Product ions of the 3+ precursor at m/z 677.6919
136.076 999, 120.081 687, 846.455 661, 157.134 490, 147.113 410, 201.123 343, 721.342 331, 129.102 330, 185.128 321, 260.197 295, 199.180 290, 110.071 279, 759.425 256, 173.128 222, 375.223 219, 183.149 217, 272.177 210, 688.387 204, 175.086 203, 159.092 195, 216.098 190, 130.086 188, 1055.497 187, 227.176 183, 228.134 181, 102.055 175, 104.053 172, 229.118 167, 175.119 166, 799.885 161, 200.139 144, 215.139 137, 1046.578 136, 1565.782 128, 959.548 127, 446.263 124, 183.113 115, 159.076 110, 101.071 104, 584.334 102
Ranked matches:
1. ALNTALSENASLSAELADLK (prob. 99%)
Molecular formula: C86H147N23O33; Monoisotopic mass: 2030.0532 Da; Precursor mass error: +0.3 ppm; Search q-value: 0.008; Protein: Lamin-B2 (lmnb2, B3DFN3); Order not shown by the fragments: A1-L2, N3-L6, S7-A10, E15-L16
Fragment matches: 102.06 [imm. E], 129.10 [y1-H2O], 130.09 [y1-NH3], 147.11 [y1], 157.13 [a2], 185.13 [b2], 260.20 [y2], 375.22 [y3], 446.26 [y4], 584.33 [b6], 688.39 [y6], 759.43 [y7], 846.46 [y8], 959.55 [y9], 1046.58 [y10], 1055.50 [b11-NH3]

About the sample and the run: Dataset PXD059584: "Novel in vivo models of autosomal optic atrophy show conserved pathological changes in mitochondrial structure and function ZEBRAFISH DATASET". Sample organism: Danio rerio. Sample conditions: material: larval heads. The peptides result from digestion with trypsin. The measurements were made on Q Exactive. Peaks come from MaxQuant's processed lists, in which most multiply charged fragments are given as 1+.